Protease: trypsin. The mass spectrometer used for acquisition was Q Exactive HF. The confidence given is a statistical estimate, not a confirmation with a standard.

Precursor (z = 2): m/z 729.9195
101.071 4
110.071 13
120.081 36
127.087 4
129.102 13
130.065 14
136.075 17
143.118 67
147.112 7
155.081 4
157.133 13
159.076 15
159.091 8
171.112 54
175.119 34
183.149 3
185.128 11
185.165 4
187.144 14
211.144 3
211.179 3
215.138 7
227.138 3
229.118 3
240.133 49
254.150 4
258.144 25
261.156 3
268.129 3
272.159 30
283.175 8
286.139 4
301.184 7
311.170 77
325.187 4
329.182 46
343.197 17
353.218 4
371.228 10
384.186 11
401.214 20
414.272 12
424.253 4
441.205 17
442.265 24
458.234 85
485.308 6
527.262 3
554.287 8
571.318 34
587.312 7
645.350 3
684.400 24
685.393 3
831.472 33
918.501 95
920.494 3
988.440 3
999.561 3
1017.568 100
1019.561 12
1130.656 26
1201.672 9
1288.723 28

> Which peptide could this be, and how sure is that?
AVSAIVSFLLGPER
Confidence in the match: firm

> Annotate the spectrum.
120.08 is F immonium | 127.09 is int(GP-CO) | 143.12 is a2+ | 155.08 is int(GP) | 157.13 is int(AI-CO) | 159.08 is int(SA) | 171.11 is b2+ | 175.12 is y1+ | 185.13 is int(AI) | 240.13 is b3-H2O+ | 254.15 is int(SAI-H2O) | 258.14 is b3+ | 272.16 is int(SAI) | 301.18 is a4+ | 311.17 is b4-H2O+ | 329.18 is b4+ | 371.23 is int(VSAI) | 384.19 is y3-NH3+ | 401.21 is y3+ | 414.27 is a5+ | 424.25 is b5-H2O+ | 441.21 is y4-NH3+ | 442.27 is b5+ | 458.23 is y4+ | 554.29 is y5-NH3+ | 571.32 is y5+ | 684.40 is y6+ | 685.39 is y13-H2O++ | 831.47 is y7+ | 918.50 is y8+ | 999.56 is y9-H2O+ | 1017.57 is y9+ | 1130.66 is y10+ | 1288.72 is y12+